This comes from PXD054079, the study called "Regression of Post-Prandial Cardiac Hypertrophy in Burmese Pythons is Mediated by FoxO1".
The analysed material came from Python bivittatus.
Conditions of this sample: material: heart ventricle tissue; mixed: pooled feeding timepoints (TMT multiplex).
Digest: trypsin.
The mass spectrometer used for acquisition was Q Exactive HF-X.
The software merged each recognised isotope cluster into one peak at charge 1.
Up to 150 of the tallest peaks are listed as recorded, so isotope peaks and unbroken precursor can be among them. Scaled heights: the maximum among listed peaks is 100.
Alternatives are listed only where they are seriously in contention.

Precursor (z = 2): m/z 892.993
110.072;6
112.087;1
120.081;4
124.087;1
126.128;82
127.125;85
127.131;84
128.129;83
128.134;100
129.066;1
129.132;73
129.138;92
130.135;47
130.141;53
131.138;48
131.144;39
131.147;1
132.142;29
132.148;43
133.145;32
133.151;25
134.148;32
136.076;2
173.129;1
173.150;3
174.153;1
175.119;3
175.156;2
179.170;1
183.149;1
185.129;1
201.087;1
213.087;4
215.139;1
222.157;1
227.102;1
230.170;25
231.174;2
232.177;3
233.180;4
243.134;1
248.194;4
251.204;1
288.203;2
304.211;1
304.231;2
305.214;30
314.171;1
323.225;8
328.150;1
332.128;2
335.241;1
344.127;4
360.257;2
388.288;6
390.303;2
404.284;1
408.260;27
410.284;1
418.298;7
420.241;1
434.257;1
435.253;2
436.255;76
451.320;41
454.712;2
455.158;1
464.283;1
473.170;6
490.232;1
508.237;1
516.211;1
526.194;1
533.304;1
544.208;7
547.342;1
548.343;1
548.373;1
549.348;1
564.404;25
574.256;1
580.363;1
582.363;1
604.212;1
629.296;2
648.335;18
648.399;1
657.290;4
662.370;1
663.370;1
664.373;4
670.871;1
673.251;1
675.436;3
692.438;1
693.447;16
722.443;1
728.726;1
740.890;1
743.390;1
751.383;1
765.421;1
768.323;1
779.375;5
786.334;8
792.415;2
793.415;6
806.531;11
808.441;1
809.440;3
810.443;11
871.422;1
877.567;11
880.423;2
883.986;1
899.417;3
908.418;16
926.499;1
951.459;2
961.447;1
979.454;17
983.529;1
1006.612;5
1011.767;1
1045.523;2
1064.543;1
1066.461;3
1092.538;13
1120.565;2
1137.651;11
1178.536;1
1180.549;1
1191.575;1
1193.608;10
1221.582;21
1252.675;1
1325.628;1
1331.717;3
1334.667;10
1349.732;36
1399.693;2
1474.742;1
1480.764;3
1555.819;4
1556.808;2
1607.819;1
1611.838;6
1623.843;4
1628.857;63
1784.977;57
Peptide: [TMTpro]-MPDMEALEIK[TMTpro]
Confidence: 0.99
Formula: C66[13C]14H135N13[15N]4O23S2
Calculated monoisotopic mass: 1783.9709 Da
Share of listed intensity explained: 84%
Cleavages seen: 9 of 9
Source protein: Pyruvate dehydrogenase phosphatase regulatory subunit, mitochondrial (PDPR, A0A9F2R8W8)
Protein positions: 343-352
Species: Python bivittatus
Observed mass: 1783.971 Da
Order not fixed by the main ion series: none
Annotated peaks:
128.134	reporter ion
129.138	reporter ion
127.125	reporter ion
127.131	reporter ion
128.129	reporter ion
126.128	reporter ion
436.255	b_1
129.132	reporter ion
1784.977	precursor
130.141	reporter ion
131.138	reporter ion
130.135	reporter ion
132.148	reporter ion
451.320	y_1
131.144	reporter ion
1349.732	y_9
134.148	reporter ion
133.145	reporter ion
305.214	whole tag
132.142	reporter ion
408.260	a_1
564.404	y_2
133.151	reporter ion
1221.582	b_8
648.335	b_3
979.454	b_6
693.447	y_3
908.418	b_5
1092.538	b_7
1137.651	y_7
806.531	y_4
877.567	y_5
1334.667	b_9
544.208	internal PDMEA
473.170	internal PDME
779.375	b_4
1006.612	y_6
213.087	internal PD
657.290	internal PDMEAL
344.127	internal PDM
1331.717	y_9-H2O
675.436	y_3-H2O
880.423	a_5
332.128	internal MEA
951.459	a_6
1064.543	a_7
883.986	precursor-H2O++
1252.675	y_8
243.134	internal LE
201.087	internal EA
751.383	a_4
131.147	reporter ion
185.129	internal AL
533.304	b_2
961.447	b_6-H2O
215.139	internal LE-CO
314.171	internal EAL